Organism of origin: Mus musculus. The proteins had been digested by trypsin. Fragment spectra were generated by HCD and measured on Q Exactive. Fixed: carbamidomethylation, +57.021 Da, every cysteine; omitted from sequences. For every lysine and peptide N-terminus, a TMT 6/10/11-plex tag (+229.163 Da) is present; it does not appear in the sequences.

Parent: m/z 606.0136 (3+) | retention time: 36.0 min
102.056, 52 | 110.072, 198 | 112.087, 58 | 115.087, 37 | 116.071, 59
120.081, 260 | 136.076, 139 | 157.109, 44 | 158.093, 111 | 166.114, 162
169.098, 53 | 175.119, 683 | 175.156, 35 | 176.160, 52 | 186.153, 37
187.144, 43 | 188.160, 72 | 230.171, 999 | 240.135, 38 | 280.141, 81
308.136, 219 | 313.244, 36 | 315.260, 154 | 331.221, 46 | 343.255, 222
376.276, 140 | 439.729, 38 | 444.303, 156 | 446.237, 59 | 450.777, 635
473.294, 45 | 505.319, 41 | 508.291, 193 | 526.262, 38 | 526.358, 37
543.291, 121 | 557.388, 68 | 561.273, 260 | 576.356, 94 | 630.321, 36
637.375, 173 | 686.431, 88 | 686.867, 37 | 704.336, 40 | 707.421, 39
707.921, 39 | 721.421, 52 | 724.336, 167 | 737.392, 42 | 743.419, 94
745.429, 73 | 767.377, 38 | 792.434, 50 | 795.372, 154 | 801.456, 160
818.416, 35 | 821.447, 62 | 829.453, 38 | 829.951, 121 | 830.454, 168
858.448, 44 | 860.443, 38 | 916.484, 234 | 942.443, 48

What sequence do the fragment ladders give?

Precursor (3+) at m/z 606.0136: neutral mass 1815.019 Da.

From a start of water plus a proton (19.018), the y ions read from the C-terminal end:
y1 175.119: +156.101 = R
y 446.237: +271.118 = a gap consistent with D + R
y 543.291: +97.054 = P
Delta (MH+ - last y): 1272.74 = a gap (residues unknown)

The b-ion series, read from the N-terminus, with a start of 1.007 (one proton):
b1 343.255: +342.248 = L/I with the terminal +229.16
b2 444.303: +101.048 = T
b3 557.388: +113.085 = L/I
b4 686.431: +129.043 = E
b5 801.456: +115.025 = D
b6 916.484: +115.028 = D

Joining the ladders at b 916.484 and y 543.291: 357.26 = K(+229.16)

That gives LTLEDDKP(271.118 Da)R; these steps do not settle the rest. Leu and Ile weigh the same, so both are written L.

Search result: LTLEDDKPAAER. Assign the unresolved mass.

The gap of 271.118 is AAE, calculated 271.117.
The whole peptide comes to 1815.014 Da, against 1815.019 measured.

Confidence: 99%
Labelled peaks: 175.119 [y1]; 446.237 [y4]; 543.291 [y5]; 450.777 [y6^2]; 508.291 [y7^2]; 630.321 [y9^2]; 686.867 [y10^2]; 737.392 [y11^2]; 343.255 [b1]; 444.303 [b2]; 557.388 [b3]; 686.431 [b4]; 801.456 [b5]; 916.484 [b6]; 637.375 [b7^2]; 721.421 [b9^2]; 157.109 [y1-H2O]; 158.093 [y1-NH3]; 526.262 [y5-NH3]; 315.260 [a1]; 169.098 [internal PA]; 240.135 [internal PAA]; 473.294 [internal DK]; 526.358 [internal KPA]; 102.056 [imm(E)]; 112.087 [imm(R-NH3)]; 230.171 [tag ion]